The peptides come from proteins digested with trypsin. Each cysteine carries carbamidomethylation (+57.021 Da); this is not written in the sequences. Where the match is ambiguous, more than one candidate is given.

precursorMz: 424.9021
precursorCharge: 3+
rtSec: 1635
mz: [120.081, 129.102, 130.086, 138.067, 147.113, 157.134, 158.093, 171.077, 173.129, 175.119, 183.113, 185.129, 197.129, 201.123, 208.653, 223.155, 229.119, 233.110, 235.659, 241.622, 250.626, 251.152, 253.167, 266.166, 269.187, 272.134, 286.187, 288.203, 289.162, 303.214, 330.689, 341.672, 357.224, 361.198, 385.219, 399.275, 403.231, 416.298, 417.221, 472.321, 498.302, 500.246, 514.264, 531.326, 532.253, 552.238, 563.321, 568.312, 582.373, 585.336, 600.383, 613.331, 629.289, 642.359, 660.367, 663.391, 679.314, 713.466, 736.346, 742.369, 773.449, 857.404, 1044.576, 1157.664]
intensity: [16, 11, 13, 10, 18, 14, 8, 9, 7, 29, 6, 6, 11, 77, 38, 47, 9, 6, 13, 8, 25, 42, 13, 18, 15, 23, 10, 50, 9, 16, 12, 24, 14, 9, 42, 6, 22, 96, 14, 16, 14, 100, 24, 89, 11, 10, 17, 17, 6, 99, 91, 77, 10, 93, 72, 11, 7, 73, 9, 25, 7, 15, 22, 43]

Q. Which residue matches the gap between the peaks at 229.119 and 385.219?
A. Taking the difference yields 156.100, in agreement with arginine (R), residue mass 156.101.

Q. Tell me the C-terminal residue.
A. K, that is, lysine.

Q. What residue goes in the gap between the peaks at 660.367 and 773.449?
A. Subtraction gives 113.082, which matches the residue mass of leucine or isoleucine (L/I) (113.084).

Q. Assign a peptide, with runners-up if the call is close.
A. DIRN[+0.9840]LEDIRK, very high

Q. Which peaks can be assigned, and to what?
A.
  500.246 b4
  585.336 a5
  416.298 y3
  642.359 y5-H2O
  531.326 y4
  613.331 b5
  201.123 a2
  660.367 y5
  1157.664 y9
  385.219 b3
  208.653 y3++
  250.626 b4++
  742.369 b6
  514.264 internal RN[+0.9840]LE
  272.134 internal RN[+0.9840]
  1044.576 y8
  266.166 y4++
  147.113 y1
  303.214 y2
  857.404 b7
  498.302 internal IRN[+0.9840]L
  357.224 a3
  130.086 y1-NH3
  330.689 y5++
  129.102 y1-H2O
  286.187 y2-NH3
  229.119 b2
  241.622 b4-H2O++
  773.449 y6
  399.275 y3-NH3

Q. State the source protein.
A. Laminin subunit gamma-1 (LAMC1, P11047), residues 1585 to 1594.

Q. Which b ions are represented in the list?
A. b2, b3, b4, b5, b6 and b7.